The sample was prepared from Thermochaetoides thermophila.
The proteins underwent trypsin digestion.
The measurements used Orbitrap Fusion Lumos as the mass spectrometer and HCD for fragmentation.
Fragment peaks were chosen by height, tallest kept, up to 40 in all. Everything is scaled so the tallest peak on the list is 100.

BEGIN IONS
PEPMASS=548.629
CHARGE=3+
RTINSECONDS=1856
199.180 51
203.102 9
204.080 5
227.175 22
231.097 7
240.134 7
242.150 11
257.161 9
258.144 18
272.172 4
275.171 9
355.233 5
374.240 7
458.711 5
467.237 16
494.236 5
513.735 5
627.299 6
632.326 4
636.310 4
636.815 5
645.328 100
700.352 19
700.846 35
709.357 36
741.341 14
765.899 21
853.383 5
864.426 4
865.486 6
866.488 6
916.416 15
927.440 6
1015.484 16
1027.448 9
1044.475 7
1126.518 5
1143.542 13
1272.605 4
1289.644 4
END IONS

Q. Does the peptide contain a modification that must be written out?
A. No, nothing to report.

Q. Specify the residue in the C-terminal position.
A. Lysine, i.e. K.

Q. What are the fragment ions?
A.
275.171: y2 +QK
374.240: y3 +V
632.326: y5 +EE
1289.644: y10
645.328: y10++
709.357: y11++ +Q
765.899: y12++ +L
227.175: b2 +IL
355.233: b3 +Q
257.161: y2-H2O
258.144: y2-NH3
636.815: y10-NH3++
700.352: y11-H2O++
700.846: y11-NH3++
866.488: b7-H2O
199.180: a2
242.150: int LQ

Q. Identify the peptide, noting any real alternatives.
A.
- ILQPERFQEEVQK (0.99)

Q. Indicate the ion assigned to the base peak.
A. m/z 645.328 is y10++: the last 10 residues (PERFQEEVQK), charge 2+.